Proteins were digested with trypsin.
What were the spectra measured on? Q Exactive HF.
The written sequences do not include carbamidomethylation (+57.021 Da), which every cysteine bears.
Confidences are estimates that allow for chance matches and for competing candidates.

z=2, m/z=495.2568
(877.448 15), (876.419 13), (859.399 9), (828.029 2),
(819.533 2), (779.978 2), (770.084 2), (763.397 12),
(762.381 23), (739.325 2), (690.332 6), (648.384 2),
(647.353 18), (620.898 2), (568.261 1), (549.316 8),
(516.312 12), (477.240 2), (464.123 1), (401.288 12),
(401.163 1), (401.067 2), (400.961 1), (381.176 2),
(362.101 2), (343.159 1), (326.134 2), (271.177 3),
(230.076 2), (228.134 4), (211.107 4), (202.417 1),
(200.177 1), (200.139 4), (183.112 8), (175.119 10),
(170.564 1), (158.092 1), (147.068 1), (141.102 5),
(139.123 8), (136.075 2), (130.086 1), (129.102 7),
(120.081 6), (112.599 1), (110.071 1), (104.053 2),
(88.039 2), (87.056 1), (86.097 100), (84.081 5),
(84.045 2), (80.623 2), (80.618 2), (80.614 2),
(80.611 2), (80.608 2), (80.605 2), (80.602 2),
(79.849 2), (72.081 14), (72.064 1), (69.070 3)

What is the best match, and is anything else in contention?
1) LNDMDLIR (99%)

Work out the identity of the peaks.
86.097 imm L/I | 87.056 imm N | 88.039 imm D | 104.053 imm M | 158.092 y1-NH3 | 175.119 y1 | 200.139 a2 | 211.107 b2-NH3 | 228.134 b2 | 230.076 int. ND | 271.177 y2-NH3 | 326.134 b3-NH3 | 343.159 b3 | 362.101 int. DMD | 401.288 y3 | 516.312 y4 | 647.353 y5 | 762.381 y6 | 859.399 y7-NH3 | 876.419 y7

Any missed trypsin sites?
Missed cleavages: none.